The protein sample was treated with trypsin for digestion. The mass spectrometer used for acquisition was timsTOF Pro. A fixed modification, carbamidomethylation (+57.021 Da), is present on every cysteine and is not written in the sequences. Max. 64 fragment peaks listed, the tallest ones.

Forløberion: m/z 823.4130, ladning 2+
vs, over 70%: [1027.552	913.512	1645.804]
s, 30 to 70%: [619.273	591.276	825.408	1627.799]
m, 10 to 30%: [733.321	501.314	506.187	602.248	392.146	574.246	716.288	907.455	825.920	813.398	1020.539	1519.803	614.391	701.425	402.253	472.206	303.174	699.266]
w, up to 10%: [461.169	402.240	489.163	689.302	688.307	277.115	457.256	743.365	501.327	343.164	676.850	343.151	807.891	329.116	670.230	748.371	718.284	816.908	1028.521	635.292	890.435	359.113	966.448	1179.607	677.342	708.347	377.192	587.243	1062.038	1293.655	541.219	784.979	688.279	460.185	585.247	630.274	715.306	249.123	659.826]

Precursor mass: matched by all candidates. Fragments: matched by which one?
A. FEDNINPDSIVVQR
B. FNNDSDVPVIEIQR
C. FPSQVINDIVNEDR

Option: A; peptide: FEDNINPDSIVVQR. b and y ions matched: 13 for A, 1 for B and 0 for C.

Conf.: confident, 99%
Ions assigned: 249.123 a2; 277.115 b2; 303.174 y2; 392.146 b3; 402.240 y3; 457.256 y8++; 472.206 EDNI internal; 489.163 b4-NH3; 501.314 y4; 506.187 b4; 591.276 a5; 602.248 b5-NH3; 614.391 y5; 619.273 b5; 676.850 y12-NH3++; 701.425 y6; 715.306 b6-H2O; 716.288 b6-NH3; 733.321 b6; 913.512 y8; 1027.552 y9